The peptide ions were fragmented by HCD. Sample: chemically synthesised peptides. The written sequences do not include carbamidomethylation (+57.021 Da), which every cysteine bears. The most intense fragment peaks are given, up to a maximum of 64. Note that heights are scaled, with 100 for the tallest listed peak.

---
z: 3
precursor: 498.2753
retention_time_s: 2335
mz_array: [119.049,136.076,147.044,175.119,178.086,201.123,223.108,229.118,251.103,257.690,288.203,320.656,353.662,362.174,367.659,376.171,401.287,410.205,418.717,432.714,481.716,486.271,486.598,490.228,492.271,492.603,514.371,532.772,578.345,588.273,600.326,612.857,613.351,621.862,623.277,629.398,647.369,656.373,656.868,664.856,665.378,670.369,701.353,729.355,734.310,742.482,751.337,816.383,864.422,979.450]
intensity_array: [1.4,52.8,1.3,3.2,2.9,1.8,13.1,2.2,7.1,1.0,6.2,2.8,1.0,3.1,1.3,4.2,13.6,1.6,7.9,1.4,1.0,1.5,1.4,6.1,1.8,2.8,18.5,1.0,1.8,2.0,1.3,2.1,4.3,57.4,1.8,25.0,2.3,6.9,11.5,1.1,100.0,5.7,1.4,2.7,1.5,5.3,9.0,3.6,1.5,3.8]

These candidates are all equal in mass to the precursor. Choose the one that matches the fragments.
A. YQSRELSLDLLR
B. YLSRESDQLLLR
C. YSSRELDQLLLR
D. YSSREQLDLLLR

The peptide is YSSREQLDLLLR (D).

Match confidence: almost certain
Matched peaks: immonium Y (136.08), y1 (175.12), LD-CO internal (201.12), a2 (223.11), LD internal (229.12), b2 (251.10), y4^2 (257.69), y2 (288.20), b6-NH3^2 (367.66), b6^2 (376.17), y3 (401.29), b7^2 (432.71), b8-NH3^2 (481.72), b8^2 (490.23), p-H2O^3 (492.27), p-NH3^3 (492.60), y4 (514.37), y9^2 (578.35), y10-H2O^2 (612.86), y10-NH3^2 (613.35), y10^2 (621.86), b5 (623.28), y5 (629.40), y11-H2O^2 (656.37), y11-NH3^2 (656.87), y11^2 (665.38), b6-NH3 (734.31), y6 (742.48), b6 (751.34), b7 (864.42), b8 (979.45)